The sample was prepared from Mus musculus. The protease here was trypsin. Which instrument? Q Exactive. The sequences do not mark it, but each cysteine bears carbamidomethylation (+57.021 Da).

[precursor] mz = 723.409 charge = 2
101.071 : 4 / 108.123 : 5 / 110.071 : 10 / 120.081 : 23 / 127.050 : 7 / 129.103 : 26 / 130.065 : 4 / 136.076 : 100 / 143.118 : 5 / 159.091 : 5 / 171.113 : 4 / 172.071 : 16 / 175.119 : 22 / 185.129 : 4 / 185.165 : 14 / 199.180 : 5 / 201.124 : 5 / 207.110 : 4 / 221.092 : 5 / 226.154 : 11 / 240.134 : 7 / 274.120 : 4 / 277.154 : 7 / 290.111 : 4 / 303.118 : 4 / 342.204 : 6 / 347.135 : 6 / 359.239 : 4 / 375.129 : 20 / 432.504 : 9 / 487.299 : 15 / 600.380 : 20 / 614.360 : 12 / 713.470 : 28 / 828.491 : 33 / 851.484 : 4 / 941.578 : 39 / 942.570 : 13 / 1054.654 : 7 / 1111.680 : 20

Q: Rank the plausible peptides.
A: GNYGLLDLIQALR - 99%

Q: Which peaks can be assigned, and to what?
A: 136.076 imm Y, 941.578 y8, 828.491 y7, 713.470 y6, 175.119 y1, 1111.680 y10, 375.129 b4-NH3, 600.380 y5, 172.071 b2, 487.299 y4, 1054.654 y9, 342.204 int LLD, 143.118 int GL-CO, 221.092 int YG, 101.071 imm Q, 359.239 y3, 171.113 int GL, 185.129 int AL

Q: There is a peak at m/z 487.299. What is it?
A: The peak at m/z 487.299 is the ion y4, which here means the last 4 residues (QALR), charge 1+.